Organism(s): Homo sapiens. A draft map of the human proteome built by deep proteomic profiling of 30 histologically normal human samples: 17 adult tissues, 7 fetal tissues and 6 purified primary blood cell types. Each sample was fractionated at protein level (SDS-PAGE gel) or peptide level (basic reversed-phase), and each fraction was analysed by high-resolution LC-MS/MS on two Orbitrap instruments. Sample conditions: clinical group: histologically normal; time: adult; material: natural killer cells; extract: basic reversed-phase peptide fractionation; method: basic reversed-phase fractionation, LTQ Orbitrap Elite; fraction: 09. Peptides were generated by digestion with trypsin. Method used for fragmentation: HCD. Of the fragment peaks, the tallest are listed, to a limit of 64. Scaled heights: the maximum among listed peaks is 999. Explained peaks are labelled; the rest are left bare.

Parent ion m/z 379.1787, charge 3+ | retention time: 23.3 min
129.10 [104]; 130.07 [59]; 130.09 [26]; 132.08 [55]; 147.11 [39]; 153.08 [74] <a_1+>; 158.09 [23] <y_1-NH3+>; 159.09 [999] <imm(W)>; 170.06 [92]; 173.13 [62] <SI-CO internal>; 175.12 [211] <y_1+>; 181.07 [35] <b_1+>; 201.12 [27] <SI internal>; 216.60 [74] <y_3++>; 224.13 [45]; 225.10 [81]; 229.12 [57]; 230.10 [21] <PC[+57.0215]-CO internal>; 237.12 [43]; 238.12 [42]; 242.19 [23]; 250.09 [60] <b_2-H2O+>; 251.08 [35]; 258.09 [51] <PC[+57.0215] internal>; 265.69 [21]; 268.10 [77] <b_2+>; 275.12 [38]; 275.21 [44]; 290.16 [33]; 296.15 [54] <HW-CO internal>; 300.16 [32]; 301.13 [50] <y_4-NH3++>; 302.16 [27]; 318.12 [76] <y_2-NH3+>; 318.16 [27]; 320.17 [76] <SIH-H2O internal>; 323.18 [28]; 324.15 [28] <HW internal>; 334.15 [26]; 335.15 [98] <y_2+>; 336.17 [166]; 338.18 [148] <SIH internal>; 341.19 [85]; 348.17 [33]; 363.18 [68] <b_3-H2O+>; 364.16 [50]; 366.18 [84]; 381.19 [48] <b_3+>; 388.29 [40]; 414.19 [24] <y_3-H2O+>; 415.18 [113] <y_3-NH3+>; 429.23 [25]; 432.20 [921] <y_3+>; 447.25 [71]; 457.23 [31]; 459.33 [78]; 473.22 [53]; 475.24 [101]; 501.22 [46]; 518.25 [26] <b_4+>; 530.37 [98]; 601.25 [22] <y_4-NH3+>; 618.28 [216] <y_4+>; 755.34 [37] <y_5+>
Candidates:
#1 [+43.0058]-HSIHWPC[+57.0215]R | 99%
Formula: C49H70N18O12S
Monoisotopic mass: 1134.5141 Da
Precursor mass error: +0.1 ppm
Bond coverage: 7 of 7
Protein match: X-ray repair cross-complementing protein 5 (XRCC5, P13010)
Location: 243-250
Precursor neutral mass: 1134.514 Da
Residues whose order the peaks leave open: none